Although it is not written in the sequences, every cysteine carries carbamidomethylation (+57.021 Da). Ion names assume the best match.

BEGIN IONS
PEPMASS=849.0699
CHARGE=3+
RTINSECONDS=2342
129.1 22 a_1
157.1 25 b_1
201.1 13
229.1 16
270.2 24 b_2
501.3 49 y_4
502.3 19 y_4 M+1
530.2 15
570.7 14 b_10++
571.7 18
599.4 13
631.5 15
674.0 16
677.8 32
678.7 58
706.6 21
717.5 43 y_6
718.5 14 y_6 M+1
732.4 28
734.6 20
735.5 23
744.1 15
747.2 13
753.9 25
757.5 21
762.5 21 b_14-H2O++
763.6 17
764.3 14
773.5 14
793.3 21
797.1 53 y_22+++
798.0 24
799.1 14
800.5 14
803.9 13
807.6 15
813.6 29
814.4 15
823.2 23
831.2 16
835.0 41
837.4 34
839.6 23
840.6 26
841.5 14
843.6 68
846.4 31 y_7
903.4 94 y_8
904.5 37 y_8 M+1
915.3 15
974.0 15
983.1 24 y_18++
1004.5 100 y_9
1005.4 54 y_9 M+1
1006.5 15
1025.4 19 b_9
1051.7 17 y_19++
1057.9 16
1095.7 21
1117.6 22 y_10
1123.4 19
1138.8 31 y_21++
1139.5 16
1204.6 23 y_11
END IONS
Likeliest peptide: (+43.01)-IISSHGCKVDNSSLTGESEPQTR [favoured, 80%]

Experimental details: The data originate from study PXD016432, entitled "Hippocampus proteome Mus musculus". Species sampled: Mus musculus. Proteins were proteolysed with trypsin. Run on Orbitrap Fusion ETD, fragmented with HCD. MS2 resolution: low (0.5 m/z tolerance).